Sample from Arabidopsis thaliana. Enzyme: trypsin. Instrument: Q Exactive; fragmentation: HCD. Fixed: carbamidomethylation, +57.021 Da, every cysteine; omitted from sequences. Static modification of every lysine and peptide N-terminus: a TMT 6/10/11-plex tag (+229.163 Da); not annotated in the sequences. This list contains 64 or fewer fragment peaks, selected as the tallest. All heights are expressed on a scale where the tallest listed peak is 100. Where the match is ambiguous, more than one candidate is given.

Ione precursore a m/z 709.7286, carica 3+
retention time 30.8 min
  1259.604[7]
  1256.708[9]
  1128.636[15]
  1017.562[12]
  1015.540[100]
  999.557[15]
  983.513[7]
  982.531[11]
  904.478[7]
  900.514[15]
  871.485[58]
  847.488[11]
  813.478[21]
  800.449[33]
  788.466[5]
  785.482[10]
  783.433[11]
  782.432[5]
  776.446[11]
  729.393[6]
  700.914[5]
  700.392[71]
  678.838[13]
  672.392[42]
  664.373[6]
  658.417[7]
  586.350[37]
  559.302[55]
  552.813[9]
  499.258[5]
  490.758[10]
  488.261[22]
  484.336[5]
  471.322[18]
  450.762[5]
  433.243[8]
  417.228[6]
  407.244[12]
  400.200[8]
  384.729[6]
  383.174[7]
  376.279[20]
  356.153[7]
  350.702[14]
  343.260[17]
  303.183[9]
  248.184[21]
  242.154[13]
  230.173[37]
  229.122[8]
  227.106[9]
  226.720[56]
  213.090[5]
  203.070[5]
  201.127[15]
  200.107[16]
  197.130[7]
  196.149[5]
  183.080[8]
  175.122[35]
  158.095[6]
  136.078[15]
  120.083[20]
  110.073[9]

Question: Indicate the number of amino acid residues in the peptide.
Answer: 17 residues.

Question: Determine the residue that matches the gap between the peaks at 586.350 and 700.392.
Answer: The residue matching the gap of 114.042 is asparagine (N), residue mass 114.043.

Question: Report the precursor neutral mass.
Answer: The m/z less the proton mass (1.00728), all multiplied by 3, is 2126.164 Da.

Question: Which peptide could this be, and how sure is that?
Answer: IQDNLSDLQAQIAANQR
Match probability: 99%

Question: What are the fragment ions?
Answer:
| m/z | ion |
|---|---|
| 158.095 | y1-NH3 |
| 175.122 | y1 |
| 200.107 | QA internal |
| 201.127 | LS internal |
| 203.070 | SD internal |
| 229.122 | DL internal |
| 230.173 | whole tag |
| 242.154 | LQ internal |
| 303.183 | y2 |
| 343.260 | b1 |
| 400.200 | y3-NH3 |
| 417.228 | y3 |
| 471.322 | b2 |
| 488.261 | y4 |
| 559.302 | y5 |
| 586.350 | b3 |
| 672.392 | y6 |
| 700.392 | b4 |
| 783.433 | y7-NH3 |
| 785.482 | a5 |
| 800.449 | y7 |
| 813.478 | b5 |
| 871.485 | y8 |
| 900.514 | b6 |
| 982.531 | y9-NH3 |
| 999.557 | y9 |
| 1015.540 | b7 |
| 1128.636 | b8 |

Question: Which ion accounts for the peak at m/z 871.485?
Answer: At m/z 871.485 the ion is y8, which denotes the last 8 residues (AQIAANQR), charge 1+.